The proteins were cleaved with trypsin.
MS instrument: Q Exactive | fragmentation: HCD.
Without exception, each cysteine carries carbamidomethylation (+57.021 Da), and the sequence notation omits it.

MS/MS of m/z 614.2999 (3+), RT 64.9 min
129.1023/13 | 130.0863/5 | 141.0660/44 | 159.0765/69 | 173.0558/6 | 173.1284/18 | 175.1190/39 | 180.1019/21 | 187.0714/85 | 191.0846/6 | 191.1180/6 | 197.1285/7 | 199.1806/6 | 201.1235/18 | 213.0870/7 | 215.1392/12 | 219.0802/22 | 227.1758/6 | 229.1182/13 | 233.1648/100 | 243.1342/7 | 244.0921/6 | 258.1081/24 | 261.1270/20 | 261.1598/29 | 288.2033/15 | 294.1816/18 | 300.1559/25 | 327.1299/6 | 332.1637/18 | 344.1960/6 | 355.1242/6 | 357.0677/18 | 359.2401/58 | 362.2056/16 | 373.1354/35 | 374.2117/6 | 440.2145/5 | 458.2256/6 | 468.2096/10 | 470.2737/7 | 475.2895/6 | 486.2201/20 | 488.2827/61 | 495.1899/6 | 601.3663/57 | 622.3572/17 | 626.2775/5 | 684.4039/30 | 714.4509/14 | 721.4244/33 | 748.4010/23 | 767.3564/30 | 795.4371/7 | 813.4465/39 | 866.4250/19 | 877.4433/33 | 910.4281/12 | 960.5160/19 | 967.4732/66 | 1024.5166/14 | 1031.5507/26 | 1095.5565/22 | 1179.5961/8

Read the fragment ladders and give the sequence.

In neutral form, the 3+ precursor at m/z 614.2999 has a mass of 1839.878 Da.

y ladder, read from the C-terminal end, beginning with water plus a proton (19.018):
y1 175.1190: +156.1012 = R
y2 288.2033: +113.0843 = L/I
y3 359.2401: +71.0368 = A
y4 488.2827: +129.0426 = E
y5 601.3663: +113.0836 = L/I
y6 748.4010: +147.0347 = M(+15.99)
y7 877.4433: +129.0423 = E
y8 1024.5166: +147.0733 = F
y9 1095.5565: +71.0399 = A
Delta mass, final y ion to intact peptide (MH+): 745.33 = residues not identified by this step

Beginning at a proton (1.007), read the b ions from the N-terminus:
b? 187.0714: +186.0641 = a gap that fits W, or A + D, or E + G (order open)
b? 258.1081: +71.0367 = A
b? 373.1354: +115.0273 = D
b? 486.2201: +113.0847 = L/I

From b 486.2201, y 1095.5565 and the neutral mass: 260.12 = a gap that fits L/I + M(+15.99), or P + Y (order open)

These steps get as far as [186.0641]ADL[260.12]AFEM(ox)LEALR, leaving the gaps open. I and L are not distinguished.

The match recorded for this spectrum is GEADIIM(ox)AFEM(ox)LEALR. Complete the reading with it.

- GE: calculated 186.064, observed 186.0641
- IM(ox): calculated 260.119, observed 260.12
Total: 1839.875 Da calculated, 1839.878 Da from the precursor.

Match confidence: confident, 99%
Fragment matches: 159.08 a2, 175.12 y1, 187.07 b2, 191.08 int. M(ox)A-CO, 199.18 int. II-CO, 201.12 int. DI-CO, 215.14 int. LE-CO, 219.08 int. M(ox)A, 227.18 int. II, 229.12 int. DI, 243.13 int. LE, 258.11 b3, 261.13 int. IM(ox), 288.20 y2, 300.16 int. ADI, 332.16 int. IM(ox)A, 355.12 b4-H2O, 359.24 y3, 373.14 b4, 374.21 int. IIM(ox), 458.23 a5, 468.21 b5-H2O, 470.27 y4-H2O, 486.22 b5, 488.28 y4, 495.19 int. M(ox)AFE, 601.37 y5, 684.40 y6-CH4SO, 748.40 y6, 813.45 y7-CH4SO, 877.44 y7, 960.52 y8-CH4SO, 1024.52 y8, 1031.55 y9-CH4SO, 1095.56 y9